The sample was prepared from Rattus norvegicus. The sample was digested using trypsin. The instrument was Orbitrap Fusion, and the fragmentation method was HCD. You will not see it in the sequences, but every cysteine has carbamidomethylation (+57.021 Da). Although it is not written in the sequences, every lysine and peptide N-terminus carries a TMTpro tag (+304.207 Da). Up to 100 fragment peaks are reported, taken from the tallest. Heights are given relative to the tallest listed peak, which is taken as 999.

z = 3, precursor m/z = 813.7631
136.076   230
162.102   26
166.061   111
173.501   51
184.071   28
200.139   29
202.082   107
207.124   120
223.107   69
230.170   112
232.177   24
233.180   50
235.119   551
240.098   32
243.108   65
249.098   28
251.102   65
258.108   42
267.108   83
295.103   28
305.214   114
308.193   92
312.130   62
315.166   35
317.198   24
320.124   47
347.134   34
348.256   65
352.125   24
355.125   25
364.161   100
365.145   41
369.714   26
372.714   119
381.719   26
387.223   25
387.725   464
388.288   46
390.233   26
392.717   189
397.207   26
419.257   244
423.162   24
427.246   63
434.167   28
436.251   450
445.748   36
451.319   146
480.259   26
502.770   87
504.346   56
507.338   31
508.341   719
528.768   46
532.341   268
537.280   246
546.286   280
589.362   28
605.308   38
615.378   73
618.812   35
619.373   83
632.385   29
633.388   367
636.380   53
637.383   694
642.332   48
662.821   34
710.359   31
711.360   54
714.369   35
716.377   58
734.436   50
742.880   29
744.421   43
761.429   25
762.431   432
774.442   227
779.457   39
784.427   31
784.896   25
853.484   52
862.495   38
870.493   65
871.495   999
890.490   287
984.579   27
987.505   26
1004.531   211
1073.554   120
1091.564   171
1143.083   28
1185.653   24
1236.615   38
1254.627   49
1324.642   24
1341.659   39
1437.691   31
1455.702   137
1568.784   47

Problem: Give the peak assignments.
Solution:
m/z 451.319: y1
m/z 508.341: y2
m/z 637.383: y3
m/z 774.442: y4
m/z 387.725: y4++
m/z 871.495: y5
m/z 436.251: y5++
m/z 984.579: y6
m/z 1185.653: y8
m/z 419.257: b1
m/z 532.341: b2
m/z 633.388: b3
m/z 762.431: b4
m/z 890.490: b5
m/z 1004.531: b6
m/z 1091.564: b7
m/z 1254.627: b8
m/z 1341.659: b9
m/z 1455.702: b10
m/z 1568.784: b11
m/z 619.373: y3-H2O
m/z 853.484: y5-H2O
m/z 427.246: y5-H2O++
m/z 615.378: b3-H2O
m/z 744.421: b4-H2O
m/z 987.505: b6-NH3
m/z 1073.554: b7-H2O
m/z 1236.615: b8-H2O
m/z 1324.642: b9-NH3
m/z 1437.691: b10-H2O
m/z 504.346: a2
m/z 734.436: a4
m/z 862.495: a5
m/z 184.071: internal NS-H2O
m/z 202.082: internal NS
m/z 207.124: internal PH-CO
m/z 223.107: internal SY-CO
m/z 235.119: internal PH
m/z 240.098: internal EQ-H2O
m/z 243.108: internal QN
m/z 249.098: internal HE-H2O
m/z 251.102: internal SY
m/z 258.108: internal EQ
m/z 267.108: internal HE
m/z 315.166: internal SNI
m/z 347.134: internal NSY-H2O
m/z 364.161: internal PHE
m/z 365.145: internal NSY
m/z 136.076: imm Y
m/z 305.214: intact tag

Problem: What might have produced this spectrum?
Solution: NLTEQNSYSNIPHEGK
Reliability: 0.99
Next best: n/a

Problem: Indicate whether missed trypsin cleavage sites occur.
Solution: Missed cleavages: none.

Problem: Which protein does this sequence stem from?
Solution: Family with sequence similarity 120 member A (Fam120a, D4AB03), residues 409 to 424 (other genes whose proteins hold it: 1).